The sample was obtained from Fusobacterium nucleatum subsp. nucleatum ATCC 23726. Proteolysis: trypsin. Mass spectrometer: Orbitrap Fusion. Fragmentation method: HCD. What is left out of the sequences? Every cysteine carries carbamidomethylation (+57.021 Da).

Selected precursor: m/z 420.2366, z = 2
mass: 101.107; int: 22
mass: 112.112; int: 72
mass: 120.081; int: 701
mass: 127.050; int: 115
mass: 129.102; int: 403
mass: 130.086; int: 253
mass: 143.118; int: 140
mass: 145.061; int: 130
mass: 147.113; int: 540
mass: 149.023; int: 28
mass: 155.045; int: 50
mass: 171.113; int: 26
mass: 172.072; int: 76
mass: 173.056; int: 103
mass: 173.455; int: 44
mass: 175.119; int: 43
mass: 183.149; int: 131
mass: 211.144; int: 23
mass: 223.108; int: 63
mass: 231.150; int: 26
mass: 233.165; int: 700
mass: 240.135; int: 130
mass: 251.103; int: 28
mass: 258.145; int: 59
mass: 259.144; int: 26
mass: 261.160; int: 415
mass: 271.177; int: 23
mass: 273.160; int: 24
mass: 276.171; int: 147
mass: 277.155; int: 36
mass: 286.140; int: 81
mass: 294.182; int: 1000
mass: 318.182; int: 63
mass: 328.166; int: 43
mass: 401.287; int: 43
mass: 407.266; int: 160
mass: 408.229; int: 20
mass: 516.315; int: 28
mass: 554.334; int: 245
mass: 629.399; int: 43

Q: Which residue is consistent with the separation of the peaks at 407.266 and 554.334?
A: Gap 147.068: phenylalanine (F), residue mass 147.068.

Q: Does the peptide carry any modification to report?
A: Modifications to report: none.

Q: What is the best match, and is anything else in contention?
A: DGIFIFK, probability 99%

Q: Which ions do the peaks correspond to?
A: 101.107 (immonium K), 120.081 (immonium F), 129.102 (y(1)-H2O), 130.086 (y(1)-NH3), 143.118 (internal GI-CO), 145.061 (a(2)), 147.113 (y(1)), 155.045 (b(2)-H2O), 171.113 (internal GI), 173.056 (b(2)), 233.165 (internal IF-CO), 258.145 (a(3)), 261.160 (internal IF), 276.171 (y(2)-H2O), 277.155 (y(2)-NH3), 286.140 (b(3)), 294.182 (y(2)), 318.182 (internal GIF), 407.266 (y(3)), 408.229 (internal FIF), 554.334 (y(4))

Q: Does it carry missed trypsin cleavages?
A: There are none.

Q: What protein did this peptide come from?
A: Glucose-1-phosphate adenylyltransferase, GlgD subunit (glgD, D5RDM0), residues 83 to 89.

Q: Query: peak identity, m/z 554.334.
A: m/z 554.334 represents y(4), namely the last 4 residues (FIFK), charge 1+.